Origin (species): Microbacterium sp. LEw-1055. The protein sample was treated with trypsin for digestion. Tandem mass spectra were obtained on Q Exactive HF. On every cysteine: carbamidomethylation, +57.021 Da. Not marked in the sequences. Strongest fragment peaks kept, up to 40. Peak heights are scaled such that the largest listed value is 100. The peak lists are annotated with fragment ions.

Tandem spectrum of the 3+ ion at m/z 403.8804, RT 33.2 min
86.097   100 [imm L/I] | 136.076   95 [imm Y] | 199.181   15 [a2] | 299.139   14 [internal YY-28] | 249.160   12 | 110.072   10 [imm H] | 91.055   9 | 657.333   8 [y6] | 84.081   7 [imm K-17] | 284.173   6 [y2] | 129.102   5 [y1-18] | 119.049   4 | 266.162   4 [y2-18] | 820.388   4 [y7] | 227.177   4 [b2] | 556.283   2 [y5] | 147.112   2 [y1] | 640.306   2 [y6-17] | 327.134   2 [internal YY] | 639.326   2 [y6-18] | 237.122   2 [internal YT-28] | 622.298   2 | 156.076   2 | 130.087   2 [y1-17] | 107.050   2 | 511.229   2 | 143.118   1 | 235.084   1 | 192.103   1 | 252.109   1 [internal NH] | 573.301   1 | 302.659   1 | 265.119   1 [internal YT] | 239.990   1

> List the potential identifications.
ILYYTGTNHK
Probability: 99%
Alternatives: none

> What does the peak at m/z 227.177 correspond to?
m/z 227.177 represents b2, namely the first 2 residues (IL), charge 1+.

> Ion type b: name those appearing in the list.
b2.

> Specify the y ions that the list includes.
y1, y2, y5, y6 and y7.

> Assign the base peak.
m/z 86.097 represents imm L/I, namely the immonium ion of leucine or isoleucine.